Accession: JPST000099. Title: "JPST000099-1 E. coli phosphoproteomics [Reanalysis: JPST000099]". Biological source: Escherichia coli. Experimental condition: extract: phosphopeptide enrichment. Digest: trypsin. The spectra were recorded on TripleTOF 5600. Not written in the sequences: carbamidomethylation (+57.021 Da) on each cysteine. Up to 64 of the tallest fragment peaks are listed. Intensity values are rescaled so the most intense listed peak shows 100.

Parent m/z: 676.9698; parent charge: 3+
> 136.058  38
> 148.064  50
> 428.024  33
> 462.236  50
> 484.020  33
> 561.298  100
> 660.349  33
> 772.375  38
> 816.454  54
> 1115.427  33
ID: DDDPS(+79.97)FDELVALAVETGR (prob. 60%)
Observed mass: 2027.888 Da
Fragment matches:
> 136.058  38 "unknown"
> 148.064  50 "unknown"
> 428.024  33 "unknown"
> 462.236  50 "y4"
> 484.020  33 "unknown"
> 561.298  100 "y5"
> 660.349  33 "unknown"
> 772.375  38 "unknown"
> 816.454  54 "y8"
> 1115.427  33 "unknown"